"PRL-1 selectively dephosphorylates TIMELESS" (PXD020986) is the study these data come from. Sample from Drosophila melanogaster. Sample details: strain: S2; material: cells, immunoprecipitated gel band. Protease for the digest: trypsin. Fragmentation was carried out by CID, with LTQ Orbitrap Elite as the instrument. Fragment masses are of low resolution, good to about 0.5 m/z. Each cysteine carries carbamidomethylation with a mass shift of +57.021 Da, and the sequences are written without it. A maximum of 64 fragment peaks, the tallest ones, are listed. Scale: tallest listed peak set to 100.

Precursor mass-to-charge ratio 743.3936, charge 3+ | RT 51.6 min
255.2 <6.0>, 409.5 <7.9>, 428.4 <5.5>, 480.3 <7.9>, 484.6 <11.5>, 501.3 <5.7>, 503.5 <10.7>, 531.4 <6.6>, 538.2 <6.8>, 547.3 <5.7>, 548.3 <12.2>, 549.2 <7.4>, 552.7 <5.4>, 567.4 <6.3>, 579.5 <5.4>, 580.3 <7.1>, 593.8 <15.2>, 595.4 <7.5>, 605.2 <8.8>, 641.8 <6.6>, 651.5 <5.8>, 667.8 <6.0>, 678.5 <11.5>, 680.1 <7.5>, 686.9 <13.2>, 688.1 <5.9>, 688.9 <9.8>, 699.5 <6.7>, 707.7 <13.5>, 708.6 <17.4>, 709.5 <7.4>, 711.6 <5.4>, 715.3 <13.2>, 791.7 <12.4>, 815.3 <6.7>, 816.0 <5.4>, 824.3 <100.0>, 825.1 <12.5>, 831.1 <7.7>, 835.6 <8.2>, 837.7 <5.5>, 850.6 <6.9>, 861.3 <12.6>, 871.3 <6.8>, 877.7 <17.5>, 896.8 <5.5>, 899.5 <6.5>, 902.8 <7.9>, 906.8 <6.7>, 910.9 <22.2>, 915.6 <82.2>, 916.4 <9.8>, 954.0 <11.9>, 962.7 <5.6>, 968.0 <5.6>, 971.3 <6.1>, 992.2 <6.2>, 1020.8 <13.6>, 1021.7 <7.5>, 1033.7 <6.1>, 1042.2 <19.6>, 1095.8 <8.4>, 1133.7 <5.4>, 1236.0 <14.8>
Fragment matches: b16^2+ 910.9, b6-NH3 708.6, y9 1020.8, y6 707.7, b15^2+ 861.3, b9^2+ 548.3, b8^2+ 484.6, b10^2+ 605.2, b9 1095.8, y7 835.6, y3 409.5, b5-NH3 595.4, y9 13C 1021.7, b6-NH3 13C 709.5, y8 906.8, y10^2+ 567.4, b17^2+ 992.2, y10 1133.7, y5 579.5
Putative peptide: QQIQNLQNQINAQQAVYVK
Probability: 99%
Mods: none
Bonds covered: 10 of 18
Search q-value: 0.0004
Protein's organism: Drosophila melanogaster
Observed mass: 2227.159 Da